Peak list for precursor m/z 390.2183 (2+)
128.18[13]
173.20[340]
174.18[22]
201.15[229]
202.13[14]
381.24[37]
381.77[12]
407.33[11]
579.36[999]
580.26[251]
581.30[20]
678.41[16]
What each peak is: {"a2": 173.20, "b2": 201.15, "parent-H2O++": 381.24, "y3": 407.33, "y5": 579.36, "y5 M+1": 580.26}
Best match: TVGDLFK [0.98]
Formula: C36H58N8O11
Calculated mass: 778.4225 Da
Error: -0.6 ppm
Share of listed intensity explained: 95%
Bonds covered: 2 of 6
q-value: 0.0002
Source protein: Elongation factor Ts (tsf, B7GQR9)
Species: Bifidobacterium longum
Neutral mass: 778.422 Da

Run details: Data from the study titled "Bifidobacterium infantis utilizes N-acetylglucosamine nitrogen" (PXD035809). Organisms in this study: Bifidobacterium longum subsp. infantis and Bifidobacterium longum subsp. infantis ATCC 15697 = JCM 1222 = DSM 20088. The sample: strain: ATCC 15697 (UMA 272); material: cells; medium: modified MRS with L-cysteine 0.03% only; time: mid-exponential phase. Proteins were proteolysed with trypsin. For these measurements the instrument was Orbitrap Fusion. Low-resolution MS/MS; allow 0.5 m/z on fragment masses.